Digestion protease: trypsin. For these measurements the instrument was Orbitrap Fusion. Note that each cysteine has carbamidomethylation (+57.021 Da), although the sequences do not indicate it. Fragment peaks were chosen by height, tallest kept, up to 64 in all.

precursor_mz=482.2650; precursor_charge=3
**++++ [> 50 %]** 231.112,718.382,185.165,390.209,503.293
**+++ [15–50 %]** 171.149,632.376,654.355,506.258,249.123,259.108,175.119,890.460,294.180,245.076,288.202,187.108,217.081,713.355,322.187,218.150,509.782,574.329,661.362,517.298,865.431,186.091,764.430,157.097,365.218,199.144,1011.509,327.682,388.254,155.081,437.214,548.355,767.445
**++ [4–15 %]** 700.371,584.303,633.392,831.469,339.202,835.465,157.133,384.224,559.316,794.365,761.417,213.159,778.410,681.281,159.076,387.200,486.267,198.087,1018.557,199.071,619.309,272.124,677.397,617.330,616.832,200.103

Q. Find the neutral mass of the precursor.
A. That works out to 1443.773 Da: (m/z − 1.00728) × 3.

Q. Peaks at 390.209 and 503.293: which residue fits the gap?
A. It works out to 113.084, which fits leucine or isoleucine (L/I) (residue mass 113.084).

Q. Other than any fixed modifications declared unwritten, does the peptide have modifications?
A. No modification to report.

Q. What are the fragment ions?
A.
718.382 y7+
390.209 y3+
503.293 y4+
171.149 a2+
175.119 y1+
574.329 y5+
661.362 y6+
199.144 b2+
700.371 y7-H2O+
831.469 y8+
486.267 y4-NH3+
200.103 internal GAA

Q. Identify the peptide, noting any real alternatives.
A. VVGAASEIGSAISQR (prob. 0.99)
Likely interfering peptide: EFGVDELHEGIAK (3+), giving y2+ 218.150, y4+ 388.254, y5+ 517.298, y6+ 654.355, y7+ 767.445, y9+ 1011.509